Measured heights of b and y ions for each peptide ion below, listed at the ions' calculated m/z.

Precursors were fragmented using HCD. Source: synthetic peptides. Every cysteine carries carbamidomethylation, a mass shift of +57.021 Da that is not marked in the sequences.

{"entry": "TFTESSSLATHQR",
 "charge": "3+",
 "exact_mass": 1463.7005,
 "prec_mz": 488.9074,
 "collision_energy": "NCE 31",
 "Mz": [175.119, 220.622, 249.123, 271.146, 303.178, 306.664, 350.171, 363.206, 406.722, 440.236, 450.238, 493.754, 541.284, 558.276, 608.799, 612.321, 682.334, 725.405, 812.437, 899.469, 986.501, 1115.544],
 "ab": [20, 5, 34, 7, 25, 8, 5, 7, 13, 39, 13, 46, 68, 14, 77, 100, 11, 43, 42, 31, 50, 2],
 "ann": ["y1", "y3^2", "b2", "y4^2", "y2", "y5^2", "b3", "y6^2", "y7^2", "y3", "y8^2", "y9^2", "y4", "y10^2", "y11^2", "y5", "y12^2", "y6", "y7", "y8", "y9", "y10"]}

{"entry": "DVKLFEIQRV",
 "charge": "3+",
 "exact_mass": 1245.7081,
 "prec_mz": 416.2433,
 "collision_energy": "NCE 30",
 "Mz": [118.086, 201.627, 215.103, 258.169, 274.187, 343.198, 366.700, 402.246, 456.282, 515.330, 516.814, 603.350, 644.373, 732.393, 791.441, 904.525],
 "ab": [3, 1, 9, 9, 12, 6, 1, 100, 20, 62, 21, 13, 16, 13, 8, 4],
 "ann": ["y1", "y3^2", "b2", "y4^2", "y2", "b3", "b6^2", "y3", "b4", "y4", "y8^2", "b5", "y5", "b6", "y6", "y7"]}

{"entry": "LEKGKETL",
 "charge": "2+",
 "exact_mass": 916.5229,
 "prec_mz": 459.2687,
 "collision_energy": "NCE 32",
 "Mz": [132.102, 233.150, 243.134, 338.205, 343.198, 362.192, 393.721, 402.727, 428.250, 490.287, 547.309, 556.345, 675.404, 685.388, 786.436, 804.446],
 "ab": [19, 16, 34, 22, 2, 4, 36, 33, 4, 7, 42, 3, 100, 7, 20, 31],
 "ann": ["y1", "y2", "b2", "y6^2", "b6^2", "y3", "b7^2", "y7^2", "b4", "y4", "y5", "b5", "y6", "b6", "b7", "y7"]}

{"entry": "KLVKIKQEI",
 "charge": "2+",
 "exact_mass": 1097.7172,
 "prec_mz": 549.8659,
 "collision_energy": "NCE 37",
 "Mz": [132.102, 242.186, 341.255, 379.742, 389.203, 419.797, 469.350, 484.319, 517.298, 582.434, 630.382, 758.477, 857.545, 970.630],
 "ab": [43, 83, 78, 13, 22, 17, 35, 13, 100, 30, 35, 91, 91, 30],
 "ann": ["y1", "b2", "b3", "y6^2", "y3", "b7^2", "b4", "b8^2", "y4", "b5", "y5", "y6", "y7", "y8"]}

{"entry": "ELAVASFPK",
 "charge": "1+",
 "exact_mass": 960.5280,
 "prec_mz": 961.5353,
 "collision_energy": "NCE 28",
 "Mz": [147.113, 243.134, 244.166, 314.171, 391.234, 413.239, 478.266, 484.277, 549.303, 571.309, 648.372, 718.377, 719.409, 832.493],
 "ab": [8, 13, 100, 54, 87, 49, 81, 40, 82, 47, 31, 33, 18, 9],
 "ann": ["y1", "b2", "y2", "b3", "y3", "b4", "y4", "b5", "y5", "b6", "y6", "b7", "y7", "y8"]}

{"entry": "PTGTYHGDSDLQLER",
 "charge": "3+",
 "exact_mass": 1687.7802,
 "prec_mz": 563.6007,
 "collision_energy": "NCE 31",
 "Mz": [175.119, 199.108, 256.129, 304.162, 329.153, 357.177, 357.664, 415.177, 417.246, 458.693, 516.207, 520.240, 545.304, 572.749, 585.281, 657.299, 658.388, 666.813, 717.336, 745.847, 773.415, 796.371, 860.447, 975.474, 1031.406, 1032.496, 1144.491, 1169.555],
 "ab": [21, 14, 2, 7, 14, 4, 4, 11, 19, 3, 19, 7, 22, 2, 54, 2, 24, 11, 7, 60, 7, 100, 20, 11, 5, 49, 3, 10],
 "ann": ["y1", "b2", "b3", "y2", "b6^2", "b4", "b7^2", "b8^2", "y3", "b9^2", "b10^2", "b5", "y4", "b11^2", "y10^2", "b6", "y5", "y11^2", "y12^2", "y13^2", "y6", "y14^2", "y7", "y8", "b10", "y9", "b11", "y10"]}

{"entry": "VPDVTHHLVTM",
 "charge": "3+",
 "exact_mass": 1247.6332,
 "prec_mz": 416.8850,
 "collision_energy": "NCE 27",
 "Mz": [150.058, 197.128, 251.106, 312.155, 350.174, 393.698, 411.224, 450.240, 499.775, 526.763, 575.290, 600.317, 649.330, 786.389, 838.424, 899.473, 1052.519],
 "ab": [76, 6, 52, 9, 1, 42, 3, 100, 26, 1, 19, 2, 7, 13, 1, 16, 1],
 "ann": ["y1", "b2", "y2", "b3", "y3", "b7^2", "b4", "b8^2", "b9^2", "y9^2", "y10^2", "y5", "b6", "b7", "y7", "b8", "y9"]}

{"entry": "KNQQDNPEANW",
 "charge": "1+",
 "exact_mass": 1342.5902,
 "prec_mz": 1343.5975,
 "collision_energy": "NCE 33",
 "Mz": [205.097, 243.145, 319.140, 390.177, 499.262, 614.289, 616.273, 728.332, 730.315, 825.385, 845.342, 954.428, 973.401, 1025.465, 1101.460, 1139.508],
 "ab": [2, 10, 6, 4, 17, 83, 55, 100, 8, 10, 2, 29, 4, 28, 3, 31],
 "ann": ["y1", "b2", "y2", "y3", "b4", "b5", "y5", "b6", "y6", "b7", "y7", "b8", "y8", "b9", "y9", "b10"]}

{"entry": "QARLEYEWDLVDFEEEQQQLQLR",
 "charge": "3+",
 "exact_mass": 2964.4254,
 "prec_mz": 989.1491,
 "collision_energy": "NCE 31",
 "Mz": [175.119, 288.203, 356.204, 416.262, 445.722, 529.346, 538.762, 596.275, 598.331, 652.817, 657.404, 702.351, 759.865, 761.394, 785.463, 890.437, 913.521, 1042.564, 1076.516, 1171.607, 1191.543, 1300.649, 1304.627, 1305.622, 1403.695, 1447.718, 1518.722, 1562.745, 1661.813],
 "ab": [51, 72, 5, 80, 4, 76, 7, 74, 22, 25, 64, 6, 9, 26, 54, 62, 54, 47, 22, 59, 100, 43, 43, 30, 38, 23, 32, 41, 10],
 "ann": ["y1", "y2", "b3", "y3", "b7^2", "y4", "b8^2", "b9^2", "b5", "b10^2", "y5", "b11^2", "b12^2", "b6", "y6", "b7", "y7", "y8", "b8", "y9", "b9", "y10", "b10", "y20^2", "b11", "y11", "b12", "y12", "y13"]}

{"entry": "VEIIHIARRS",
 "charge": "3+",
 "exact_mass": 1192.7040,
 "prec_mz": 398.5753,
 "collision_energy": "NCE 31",
 "Mz": [229.118, 262.151, 301.690, 370.220, 418.252, 426.762, 483.304, 489.289, 547.825, 602.373, 739.432],
 "ab": [16, 2, 1, 15, 5, 28, 100, 2, 97, 1, 2],
 "ann": ["b2", "y2", "y5^2", "y6^2", "y3", "y7^2", "y8^2", "y4", "y9^2", "y5", "y6"]}

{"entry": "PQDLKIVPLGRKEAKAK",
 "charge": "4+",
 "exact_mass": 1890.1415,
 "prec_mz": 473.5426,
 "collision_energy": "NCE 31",
 "Mz": [147.113, 218.150, 226.119, 291.666, 334.214, 341.146, 348.208, 366.565, 397.742, 444.275, 454.230, 479.980, 500.817, 517.675, 549.343, 556.017, 582.325, 598.703, 598.877, 655.419, 695.409, 794.477],
 "ab": [13, 7, 7, 2, 7, 20, 7, 14, 10, 4, 12, 1, 6, 4, 100, 2, 13, 3, 14, 9, 5, 2],
 "ann": ["y1", "y2", "b2", "b5^2", "y9^3", "b3", "b6^2", "y10^3", "b7^2", "y8^2", "b4", "y13^3", "y9^2", "y14^3", "y10^2", "y15^3", "b5", "y16^3", "y11^2", "y12^2", "b6", "b7"]}

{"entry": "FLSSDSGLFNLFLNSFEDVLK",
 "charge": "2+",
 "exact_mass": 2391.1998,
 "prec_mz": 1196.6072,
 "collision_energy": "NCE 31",
 "Mz": [147.113, 260.197, 261.160, 348.192, 359.265, 474.292, 550.251, 603.335, 637.283, 694.304, 750.403, 807.388, 837.435, 951.478, 954.457, 1064.562, 1066.531, 1068.500, 1181.584, 1211.631, 1324.715, 1328.652, 1438.758, 1585.826, 1698.910, 1755.932],
 "ab": [21, 38, 48, 19, 18, 38, 21, 25, 8, 28, 28, 24, 52, 80, 11, 82, 8, 9, 18, 100, 35, 3, 45, 26, 3, 4],
 "ann": ["y1", "y2", "b2", "b3", "y3", "y4", "b5", "y5", "b6", "b7", "y6", "b8", "y7", "y8", "b9", "y9", "y19^2", "b10", "b11", "y10", "y11", "b12", "y12", "y13", "y14", "y15"]}